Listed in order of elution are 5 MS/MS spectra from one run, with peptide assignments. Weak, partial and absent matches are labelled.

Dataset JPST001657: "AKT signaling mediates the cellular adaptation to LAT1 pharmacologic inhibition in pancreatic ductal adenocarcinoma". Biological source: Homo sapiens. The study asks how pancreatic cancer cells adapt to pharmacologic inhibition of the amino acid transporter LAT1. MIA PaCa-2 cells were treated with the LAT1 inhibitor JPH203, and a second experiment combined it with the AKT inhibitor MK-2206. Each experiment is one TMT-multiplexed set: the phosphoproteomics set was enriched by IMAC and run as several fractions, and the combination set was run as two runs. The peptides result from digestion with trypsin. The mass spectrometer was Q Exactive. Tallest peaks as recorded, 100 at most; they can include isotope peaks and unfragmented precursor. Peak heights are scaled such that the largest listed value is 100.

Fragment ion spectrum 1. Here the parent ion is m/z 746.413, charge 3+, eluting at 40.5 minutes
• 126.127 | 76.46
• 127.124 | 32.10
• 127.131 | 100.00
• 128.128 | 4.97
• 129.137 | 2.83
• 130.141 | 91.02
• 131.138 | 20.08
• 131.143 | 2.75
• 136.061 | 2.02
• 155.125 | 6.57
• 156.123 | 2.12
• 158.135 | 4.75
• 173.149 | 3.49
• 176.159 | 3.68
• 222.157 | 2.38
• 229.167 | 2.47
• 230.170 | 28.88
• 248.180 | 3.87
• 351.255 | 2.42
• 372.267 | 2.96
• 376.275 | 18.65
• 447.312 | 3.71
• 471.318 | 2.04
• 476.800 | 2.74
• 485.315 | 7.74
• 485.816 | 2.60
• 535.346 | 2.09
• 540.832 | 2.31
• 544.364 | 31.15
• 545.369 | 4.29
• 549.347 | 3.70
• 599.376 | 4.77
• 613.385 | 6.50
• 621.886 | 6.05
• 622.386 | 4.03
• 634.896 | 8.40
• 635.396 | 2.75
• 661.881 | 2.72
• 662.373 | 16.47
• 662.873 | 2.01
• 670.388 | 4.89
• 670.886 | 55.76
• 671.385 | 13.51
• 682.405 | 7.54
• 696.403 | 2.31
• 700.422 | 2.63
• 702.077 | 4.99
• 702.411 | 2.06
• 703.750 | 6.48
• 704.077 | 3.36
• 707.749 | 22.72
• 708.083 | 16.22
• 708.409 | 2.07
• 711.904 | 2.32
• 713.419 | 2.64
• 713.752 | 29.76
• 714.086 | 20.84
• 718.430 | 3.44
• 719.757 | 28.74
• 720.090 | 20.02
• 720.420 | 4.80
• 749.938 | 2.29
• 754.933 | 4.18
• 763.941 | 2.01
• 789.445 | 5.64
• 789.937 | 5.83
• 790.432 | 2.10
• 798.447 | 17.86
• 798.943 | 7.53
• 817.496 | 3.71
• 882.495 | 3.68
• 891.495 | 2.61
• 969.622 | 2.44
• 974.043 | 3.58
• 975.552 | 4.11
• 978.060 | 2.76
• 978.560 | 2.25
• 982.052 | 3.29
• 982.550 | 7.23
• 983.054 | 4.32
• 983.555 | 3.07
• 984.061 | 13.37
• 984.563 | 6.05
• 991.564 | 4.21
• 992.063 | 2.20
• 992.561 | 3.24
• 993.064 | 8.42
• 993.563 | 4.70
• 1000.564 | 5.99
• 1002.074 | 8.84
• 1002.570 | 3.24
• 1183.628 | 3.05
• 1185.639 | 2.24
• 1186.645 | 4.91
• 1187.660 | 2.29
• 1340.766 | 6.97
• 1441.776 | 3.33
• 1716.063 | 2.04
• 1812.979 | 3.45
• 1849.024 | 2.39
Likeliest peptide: [+229.1629]-K[+229.1629]RPEQQDVSS[+79.9663]PAK[+229.1629]
Probability: 0.80
Runners-up: [+229.1629]-K[+229.1629]RPEQQDVS[+79.9663]SPAK[+229.1629], 0.15
Annotated peaks for the leading candidate: 126.127 -> reporter ion | 127.124 -> reporter ion | 127.131 -> reporter ion | 128.128 -> reporter ion | 129.137 -> reporter ion | 130.141 -> reporter ion | 131.138 -> reporter ion | 131.143 -> reporter ion | 230.170 -> cleaved tag | 372.267 -> b2++ | 376.275 -> y1 | 447.312 -> y2 | 476.800 -> b4-NH3++ | 485.315 -> b4++ | 485.816 -> b4++ iso1 | 540.832 -> b5-NH3++ | 544.364 -> y3 | 545.369 -> y3 iso1 | 549.347 -> b5++ | 661.881 -> b7-H2O++ | 662.373 -> b7-NH3++ | 662.873 -> b7-NH3++ iso1 | 670.886 -> b7++ | 671.385 -> b7++ iso1 | 700.422 -> y5-H3PO4 | 711.904 -> b8-NH3++ | 713.752 -> precursor-H3PO4+++ | 714.086 -> precursor-H3PO4+++ iso1 | 754.933 -> b9-H2O++ | 763.941 -> b9++ | 798.447 -> b10-H3PO4++ | 798.943 -> b10-H3PO4++ iso1 | 882.495 -> b12-H3PO4++ | 969.622 -> b4 | 1340.766 -> b7

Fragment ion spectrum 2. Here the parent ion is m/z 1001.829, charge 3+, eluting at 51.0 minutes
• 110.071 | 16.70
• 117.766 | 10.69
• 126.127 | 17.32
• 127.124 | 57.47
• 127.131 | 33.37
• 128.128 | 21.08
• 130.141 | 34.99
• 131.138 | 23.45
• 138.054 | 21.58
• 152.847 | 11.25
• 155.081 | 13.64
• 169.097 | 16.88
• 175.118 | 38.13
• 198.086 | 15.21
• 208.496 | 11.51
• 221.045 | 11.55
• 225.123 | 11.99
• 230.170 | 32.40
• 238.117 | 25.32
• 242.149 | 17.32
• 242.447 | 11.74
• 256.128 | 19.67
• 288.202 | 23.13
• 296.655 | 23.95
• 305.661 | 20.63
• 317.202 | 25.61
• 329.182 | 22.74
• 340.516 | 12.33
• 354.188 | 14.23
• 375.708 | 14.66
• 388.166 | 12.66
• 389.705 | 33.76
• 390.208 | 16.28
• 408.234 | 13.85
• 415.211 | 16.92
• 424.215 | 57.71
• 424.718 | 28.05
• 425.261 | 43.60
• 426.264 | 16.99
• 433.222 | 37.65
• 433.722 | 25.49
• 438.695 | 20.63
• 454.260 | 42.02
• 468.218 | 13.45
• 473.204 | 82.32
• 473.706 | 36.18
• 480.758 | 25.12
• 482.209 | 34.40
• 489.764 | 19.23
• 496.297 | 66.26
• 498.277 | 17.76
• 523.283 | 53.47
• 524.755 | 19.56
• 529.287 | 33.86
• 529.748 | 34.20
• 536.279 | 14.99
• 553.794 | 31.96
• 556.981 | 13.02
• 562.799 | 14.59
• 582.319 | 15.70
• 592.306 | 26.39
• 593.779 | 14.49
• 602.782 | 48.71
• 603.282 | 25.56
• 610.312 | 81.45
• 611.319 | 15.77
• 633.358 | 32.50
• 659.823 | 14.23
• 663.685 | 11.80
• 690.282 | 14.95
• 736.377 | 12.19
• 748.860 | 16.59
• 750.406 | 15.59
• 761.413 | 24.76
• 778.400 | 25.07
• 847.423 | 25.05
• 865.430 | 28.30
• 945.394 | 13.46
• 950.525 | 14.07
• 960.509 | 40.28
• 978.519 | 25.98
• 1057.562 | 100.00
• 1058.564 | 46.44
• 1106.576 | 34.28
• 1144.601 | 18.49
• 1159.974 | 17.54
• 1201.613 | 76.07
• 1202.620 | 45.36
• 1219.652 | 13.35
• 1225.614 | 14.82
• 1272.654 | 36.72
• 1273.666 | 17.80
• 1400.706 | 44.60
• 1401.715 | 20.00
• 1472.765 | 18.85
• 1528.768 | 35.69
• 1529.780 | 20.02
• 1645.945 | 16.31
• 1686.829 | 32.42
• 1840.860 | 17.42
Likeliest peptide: [+229.1629]-SHSS[+79.9663]PASLQLGTGAGAAGSPAQQHAHLR
Probability: 0.75
Runners-up: [+229.1629]-SHS[+79.9663]SPASLQLGTGAGAAGSPAQQHAHLR, 0.20
Annotated peaks for the leading candidate: 110.071 -> imm. H | 126.127 -> reporter ion | 127.124 -> reporter ion | 127.131 -> reporter ion | 128.128 -> reporter ion | 130.141 -> reporter ion | 131.138 -> reporter ion | 169.097 -> internal-PA | 175.118 -> y1 | 230.170 -> cleaved tag | 238.117 -> internal-PAS-H2O | 242.149 -> internal-LQ | 256.128 -> internal-PAS | 288.202 -> y2 | 305.661 -> b4-H3PO4++ | 317.202 -> b1 | 329.182 -> internal-SLQ | 354.188 -> b5-H3PO4++ | 389.705 -> b6-H3PO4++ | 390.208 -> b6-H3PO4++ iso1 | 408.234 -> y3-NH3 | 425.261 -> y3 | 426.264 -> y3 iso1 | 433.222 -> b7-H3PO4++ | 433.722 -> b7-H3PO4++ iso1 | 438.695 -> b6++ | 454.260 -> b2 | 473.204 -> b7-H2O++ | 473.706 -> b7-H2O++ iso1 | 480.758 -> y8++ | 482.209 -> b7++ | 489.764 -> b8-H3PO4++ | 496.297 -> y4 | 523.283 -> b3-H2O | 529.287 -> y9++ | 529.748 -> b8-H2O++ | 553.794 -> b9-H3PO4++ | 592.306 -> y11-H2O++ | 593.779 -> b9-H2O++ | 602.782 -> b9++ | 603.282 -> b9++ iso1 | 610.312 -> b4-H3PO4 | 611.319 -> b4-H3PO4 iso1 | 633.358 -> y5 | 690.282 -> b4-H2O | 736.377 -> y15++ | 761.413 -> y6 | 778.400 -> b6-H3PO4 | 865.430 -> b7-H3PO4 | 945.394 -> b7-H2O | 960.509 -> y8 | 978.519 -> b8-H3PO4 | 1057.562 -> y9 | 1058.564 -> y9 iso1 | 1106.576 -> b9-H3PO4 | 1144.601 -> y10 | 1201.613 -> y11 | 1202.620 -> y11 iso1 | 1219.652 -> b10-H3PO4 | 1272.654 -> y12 | 1273.666 -> y12 iso1 | 1400.706 -> y14 | 1401.715 -> y14 iso1 | 1528.768 -> y16 | 1529.780 -> y16 iso1 | 1686.829 -> y18

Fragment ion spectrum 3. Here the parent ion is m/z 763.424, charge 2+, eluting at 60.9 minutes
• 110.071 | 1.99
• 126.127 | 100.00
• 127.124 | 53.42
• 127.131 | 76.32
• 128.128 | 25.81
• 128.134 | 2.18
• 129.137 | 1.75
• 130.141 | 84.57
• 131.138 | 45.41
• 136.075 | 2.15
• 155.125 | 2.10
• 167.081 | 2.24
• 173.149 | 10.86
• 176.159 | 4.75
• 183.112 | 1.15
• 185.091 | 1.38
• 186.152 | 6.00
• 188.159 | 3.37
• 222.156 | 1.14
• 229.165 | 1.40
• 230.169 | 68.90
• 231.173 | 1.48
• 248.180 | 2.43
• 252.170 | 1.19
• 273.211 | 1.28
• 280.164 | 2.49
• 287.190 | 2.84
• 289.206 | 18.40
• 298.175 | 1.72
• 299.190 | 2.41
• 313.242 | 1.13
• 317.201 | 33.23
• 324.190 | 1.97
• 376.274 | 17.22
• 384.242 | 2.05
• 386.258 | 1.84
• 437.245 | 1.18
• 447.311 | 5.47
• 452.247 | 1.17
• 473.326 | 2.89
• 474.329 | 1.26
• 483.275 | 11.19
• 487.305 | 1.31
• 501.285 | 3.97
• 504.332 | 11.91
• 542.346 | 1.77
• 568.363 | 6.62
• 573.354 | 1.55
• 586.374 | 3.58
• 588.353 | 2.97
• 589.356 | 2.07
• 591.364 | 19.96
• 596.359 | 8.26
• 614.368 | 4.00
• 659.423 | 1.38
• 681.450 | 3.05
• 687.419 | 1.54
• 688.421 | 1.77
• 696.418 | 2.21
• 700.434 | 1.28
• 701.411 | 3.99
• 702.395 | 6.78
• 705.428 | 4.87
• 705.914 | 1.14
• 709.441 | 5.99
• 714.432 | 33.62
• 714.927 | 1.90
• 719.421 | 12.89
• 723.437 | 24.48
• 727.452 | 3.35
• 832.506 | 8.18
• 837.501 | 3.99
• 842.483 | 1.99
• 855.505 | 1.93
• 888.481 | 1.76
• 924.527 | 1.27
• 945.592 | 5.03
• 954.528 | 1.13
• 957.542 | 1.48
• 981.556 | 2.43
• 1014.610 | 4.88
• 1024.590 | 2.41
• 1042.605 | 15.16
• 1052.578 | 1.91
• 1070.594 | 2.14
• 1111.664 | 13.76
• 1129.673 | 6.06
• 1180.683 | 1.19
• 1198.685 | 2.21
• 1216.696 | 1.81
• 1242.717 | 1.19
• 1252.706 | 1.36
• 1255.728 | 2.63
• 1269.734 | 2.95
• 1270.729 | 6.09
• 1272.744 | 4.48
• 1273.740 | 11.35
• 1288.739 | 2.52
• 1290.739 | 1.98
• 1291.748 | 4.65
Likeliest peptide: [+229.1629]-SPS[+79.9663]LLQSGAK[+229.1629]
Probability: 0.98
Runners-up: n/a
Matched intensity: 76% | Backbone bonds with an ion: 8 of 9
Annotated peaks: 126.127 -> reporter ion | 127.124 -> reporter ion | 127.131 -> reporter ion | 128.128 -> reporter ion | 128.134 -> reporter ion | 129.137 -> reporter ion | 130.141 -> reporter ion | 131.138 -> reporter ion | 230.169 -> cleaved tag | 231.173 -> cleaved tag iso1 | 289.206 -> a1 | 317.201 -> b1 | 376.274 -> y1 | 386.258 -> a2 | 447.311 -> y2 | 483.275 -> b3-H3PO4 | 487.305 -> y3-NH3 | 504.332 -> y3 | 573.354 -> y4-H2O | 591.364 -> y4 | 596.359 -> b4-H3PO4 | 701.411 -> y5-H2O | 702.395 -> y5-NH3 | 709.441 -> b5-H3PO4 | 714.432 -> precursor-H3PO4++ | 714.927 -> precursor-H3PO4++ iso1 | 719.421 -> y5 | 832.506 -> y6 | 837.501 -> b6-H3PO4 | 924.527 -> b7-H3PO4 | 945.592 -> y7 | 981.556 -> b8-H3PO4 | 1014.610 -> y8-H3PO4 | 1111.664 -> y9-H3PO4

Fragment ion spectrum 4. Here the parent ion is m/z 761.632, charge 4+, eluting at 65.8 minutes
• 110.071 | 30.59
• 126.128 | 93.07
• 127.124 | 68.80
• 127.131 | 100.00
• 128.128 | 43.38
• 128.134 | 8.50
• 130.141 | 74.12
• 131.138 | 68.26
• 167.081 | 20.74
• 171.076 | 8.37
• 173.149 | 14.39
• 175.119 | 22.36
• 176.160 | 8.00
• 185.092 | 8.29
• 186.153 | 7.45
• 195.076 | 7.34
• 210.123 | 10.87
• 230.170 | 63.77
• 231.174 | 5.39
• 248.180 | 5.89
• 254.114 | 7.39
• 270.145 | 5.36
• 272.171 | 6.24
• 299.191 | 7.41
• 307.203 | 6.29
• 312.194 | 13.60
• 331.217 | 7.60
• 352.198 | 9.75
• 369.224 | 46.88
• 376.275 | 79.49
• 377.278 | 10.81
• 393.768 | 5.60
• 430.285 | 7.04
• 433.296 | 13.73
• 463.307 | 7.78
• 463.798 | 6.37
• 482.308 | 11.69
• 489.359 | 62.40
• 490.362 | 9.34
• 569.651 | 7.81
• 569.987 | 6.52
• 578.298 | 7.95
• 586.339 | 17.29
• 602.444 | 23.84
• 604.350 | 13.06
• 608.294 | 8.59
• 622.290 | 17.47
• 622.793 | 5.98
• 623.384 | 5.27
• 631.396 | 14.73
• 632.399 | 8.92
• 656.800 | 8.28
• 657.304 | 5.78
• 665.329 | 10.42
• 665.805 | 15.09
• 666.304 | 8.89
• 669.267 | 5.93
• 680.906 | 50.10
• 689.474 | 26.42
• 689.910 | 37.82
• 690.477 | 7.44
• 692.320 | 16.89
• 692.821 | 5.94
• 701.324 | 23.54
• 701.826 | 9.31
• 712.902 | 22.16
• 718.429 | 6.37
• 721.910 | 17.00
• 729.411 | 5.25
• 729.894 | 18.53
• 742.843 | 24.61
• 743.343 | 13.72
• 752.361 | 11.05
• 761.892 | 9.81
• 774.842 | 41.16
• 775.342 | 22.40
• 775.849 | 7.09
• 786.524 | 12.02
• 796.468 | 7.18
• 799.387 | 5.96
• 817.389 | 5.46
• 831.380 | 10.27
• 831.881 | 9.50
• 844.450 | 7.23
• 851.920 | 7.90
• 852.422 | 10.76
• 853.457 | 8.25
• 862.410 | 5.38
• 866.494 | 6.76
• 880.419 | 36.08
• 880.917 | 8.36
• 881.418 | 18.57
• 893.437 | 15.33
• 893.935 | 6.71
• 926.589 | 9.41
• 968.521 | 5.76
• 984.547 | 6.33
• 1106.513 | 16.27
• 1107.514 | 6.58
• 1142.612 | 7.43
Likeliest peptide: [+229.1629]-SSSSSSQPEHSAM[+15.9949]LVSTAAS[+79.9663]PSLIK[+229.1629]
Probability: 0.95
Runners-up: n/a
Matched intensity: 64% | Backbone bonds with an ion: 15 of 24
Annotated peaks: 110.071 -> imm. H | 126.128 -> reporter ion | 127.124 -> reporter ion | 127.131 -> reporter ion | 128.128 -> reporter ion | 128.134 -> reporter ion | 130.141 -> reporter ion | 131.138 -> reporter ion | 230.170 -> cleaved tag | 231.174 -> cleaved tag iso1 | 376.275 -> y1 | 377.278 -> y1 iso1 | 393.768 -> y5++ | 463.798 -> y7-H3PO4++ | 489.359 -> y2 | 490.362 -> y2 iso1 | 578.298 -> b4 | 602.444 -> y3 | 622.290 -> b10++ | 622.793 -> b10++ iso1 | 656.800 -> b11-H2O++ | 657.304 -> b11-H2O++ iso1 | 665.329 -> b5 | 665.805 -> b11++ | 666.304 -> b11++ iso1 | 669.267 -> internal-PEHSAM[+15.9949] | 689.474 -> y4 | 690.477 -> y4 iso1 | 692.320 -> b12-H2O++ | 692.821 -> b12-H2O++ iso1 | 701.324 -> b12++ | 701.826 -> b12++ iso1 | 752.361 -> b6 | 774.842 -> b13++ | 775.342 -> b13++ iso1 | 775.849 -> b13++ iso2 | 786.524 -> y5 | 831.380 -> b14++ | 831.881 -> b14++ iso1 | 852.422 -> a7 | 862.410 -> b7-H2O | 880.419 -> b7 | 881.418 -> b7 iso1 | 926.589 -> y7-H3PO4 | 1106.513 -> b9 | 1107.514 -> b9 iso1

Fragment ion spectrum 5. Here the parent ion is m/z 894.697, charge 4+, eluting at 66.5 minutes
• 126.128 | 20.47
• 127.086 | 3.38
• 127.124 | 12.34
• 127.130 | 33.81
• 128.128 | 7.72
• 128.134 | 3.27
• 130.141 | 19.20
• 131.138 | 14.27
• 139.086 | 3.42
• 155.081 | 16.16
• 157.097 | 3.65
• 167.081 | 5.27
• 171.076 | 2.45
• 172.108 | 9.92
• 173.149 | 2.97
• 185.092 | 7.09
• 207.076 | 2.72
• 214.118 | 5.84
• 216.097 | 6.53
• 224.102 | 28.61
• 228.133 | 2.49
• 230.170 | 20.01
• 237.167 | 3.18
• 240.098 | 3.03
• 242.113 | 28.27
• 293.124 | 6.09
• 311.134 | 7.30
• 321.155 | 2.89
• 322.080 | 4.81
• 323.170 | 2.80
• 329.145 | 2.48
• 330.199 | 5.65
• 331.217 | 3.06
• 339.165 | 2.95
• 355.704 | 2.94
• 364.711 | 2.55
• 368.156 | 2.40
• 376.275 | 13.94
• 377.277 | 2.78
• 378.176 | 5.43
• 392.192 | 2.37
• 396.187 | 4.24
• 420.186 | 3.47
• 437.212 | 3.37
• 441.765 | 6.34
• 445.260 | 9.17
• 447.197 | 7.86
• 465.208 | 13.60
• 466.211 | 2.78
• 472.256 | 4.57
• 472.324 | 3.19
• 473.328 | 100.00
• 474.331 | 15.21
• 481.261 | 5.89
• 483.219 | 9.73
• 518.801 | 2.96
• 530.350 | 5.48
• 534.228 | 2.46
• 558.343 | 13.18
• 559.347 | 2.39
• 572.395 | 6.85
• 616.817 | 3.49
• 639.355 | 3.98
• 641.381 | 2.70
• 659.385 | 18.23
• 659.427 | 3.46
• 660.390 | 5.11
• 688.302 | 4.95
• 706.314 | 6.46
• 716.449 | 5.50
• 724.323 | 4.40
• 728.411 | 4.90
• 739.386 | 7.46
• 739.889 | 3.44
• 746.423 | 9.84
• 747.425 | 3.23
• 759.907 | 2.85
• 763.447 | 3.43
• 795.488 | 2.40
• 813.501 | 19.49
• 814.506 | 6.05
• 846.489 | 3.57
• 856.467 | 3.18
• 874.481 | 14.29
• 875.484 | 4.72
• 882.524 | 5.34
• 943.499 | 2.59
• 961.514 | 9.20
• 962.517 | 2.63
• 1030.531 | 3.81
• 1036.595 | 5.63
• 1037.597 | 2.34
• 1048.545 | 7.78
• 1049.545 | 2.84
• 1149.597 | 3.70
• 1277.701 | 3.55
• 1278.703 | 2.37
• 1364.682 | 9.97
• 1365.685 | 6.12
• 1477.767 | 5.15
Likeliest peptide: [+229.1629]-TNLTSQSSTTNLPGSPGSPGSPGSPGS[+79.9663]PGSVPK[+229.1629]
Probability: 0.99
Runners-up: n/a
Matched intensity: 81% | Backbone bonds with an ion: 17 of 32
Annotated peaks: 126.128 -> reporter ion | 127.086 -> internal-PG-CO | 127.124 -> reporter ion | 127.130 -> reporter ion | 128.128 -> reporter ion | 128.134 -> reporter ion | 130.141 -> reporter ion | 131.138 -> reporter ion | 155.081 -> internal-PG | 157.097 -> internal-SP-CO | 167.081 -> internal-SP-H2O | 185.092 -> internal-SP | 216.097 -> internal-SQ | 224.102 -> internal-PGS-H2O | 228.133 -> internal-NL | 230.170 -> cleaved tag | 237.167 -> y2++ | 242.113 -> internal-PGS | 322.080 -> internal-PGS[+79.9663] | 329.145 -> internal-SPGS | 331.217 -> b1 | 339.165 -> internal-PGSP | 376.275 -> y1 | 377.277 -> y1 iso1 | 396.187 -> internal-PGSPG | 441.765 -> y7-H3PO4++ | 445.260 -> b2 | 473.328 -> y2 | 474.331 -> y2 iso1 | 483.219 -> internal-PGSPGS | 518.801 -> y9-H3PO4++ | 530.350 -> a3 | 558.343 -> b3 | 559.347 -> b3 iso1 | 572.395 -> y3 | 639.355 -> y12-H3PO4++ | 641.381 -> b4-H2O | 659.385 -> b4 | 659.427 -> y4 | 660.390 -> b4 iso1 | 716.449 -> y5 | 728.411 -> b5-H2O | 746.423 -> b5 | 747.425 -> b5 iso1 | 759.907 -> y15-H3PO4++ | 795.488 -> y6-H2O | 813.501 -> y6 | 814.506 -> y6 iso1 | 846.489 -> a6 | 856.467 -> b6-H2O | 874.481 -> b6 | 875.484 -> b6 iso1 | 882.524 -> y7-H3PO4 | 943.499 -> b7-H2O | 961.514 -> b7 | 962.517 -> b7 iso1 | 1030.531 -> b8-H2O | 1036.595 -> y9-H3PO4 | 1037.597 -> y9-H3PO4 iso1 | 1048.545 -> b8 | 1049.545 -> b8 iso1 | 1149.597 -> b9 | 1277.701 -> y12-H3PO4 | 1278.703 -> y12-H3PO4 iso1 | 1364.682 -> b11 | 1365.685 -> b11 iso1 | 1477.767 -> b12